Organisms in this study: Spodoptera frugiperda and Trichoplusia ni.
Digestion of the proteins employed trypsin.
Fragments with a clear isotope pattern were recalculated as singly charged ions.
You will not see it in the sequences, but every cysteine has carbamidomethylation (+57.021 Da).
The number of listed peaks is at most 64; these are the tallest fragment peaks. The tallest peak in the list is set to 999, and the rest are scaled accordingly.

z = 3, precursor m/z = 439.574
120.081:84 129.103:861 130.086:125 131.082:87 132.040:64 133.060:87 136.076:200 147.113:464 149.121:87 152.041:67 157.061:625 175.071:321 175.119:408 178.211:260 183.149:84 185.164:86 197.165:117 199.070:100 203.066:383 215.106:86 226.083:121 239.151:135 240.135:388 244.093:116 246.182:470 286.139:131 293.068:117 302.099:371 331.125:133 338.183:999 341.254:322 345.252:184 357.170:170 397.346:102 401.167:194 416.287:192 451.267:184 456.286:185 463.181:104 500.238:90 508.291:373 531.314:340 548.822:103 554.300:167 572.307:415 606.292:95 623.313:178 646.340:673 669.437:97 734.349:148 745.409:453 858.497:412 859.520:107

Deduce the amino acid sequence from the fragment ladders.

In neutral form, the 3+ precursor at m/z 439.574 has a mass of 1315.700 Da.

y ions read from the C-terminal end; the starting point is water plus a proton (19.018):
y1 147.113: +128.095 = K
y2 246.182: +99.069 = V
y3 345.252: +99.070 = V
y4 416.287: +71.035 = A
y5 531.314: +115.027 = D
y6 646.340: +115.026 = D
y7 745.409: +99.069 = V
y8 858.497: +113.088 = L/I
From the last y ion to the intact peptide (MH+): 458.21 = a gap of unknown composition

The b-ion series, read from the N-terminus, with a start of 1.007 (one proton):
b2 203.066: +202.059 = possibly A + M, or D + S
b3 331.125: +128.059 = Q
b5 572.307: +241.182 = possibly K + L/I

Between the cleavages of b 331.125 and y 858.497, by the precursor mass: 128.09 = K

These steps get as far as (202.059 Da)QKLVDDAVVK, leaving the gaps open. I and L are not distinguished.

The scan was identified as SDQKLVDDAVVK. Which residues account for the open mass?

Gap 202.059 -> SD (202.059)
Peptide mass: 1315.698 Da (calculated).

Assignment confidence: 99%
Peak identities:
129.103	y1-H2O
130.086	y1-NH3
147.113	y1
175.071	a2
203.066	b2
246.182	y2
286.139	internal DAV
302.099	internal DDA
331.125	b3
341.254	internal KLV
345.252	y3
401.167	internal VDDA
416.287	y4
456.286	internal KLVD
531.314	y5
548.822	y10-H2O 2+
572.307	b5
646.340	y6
745.409	y7
858.497	y8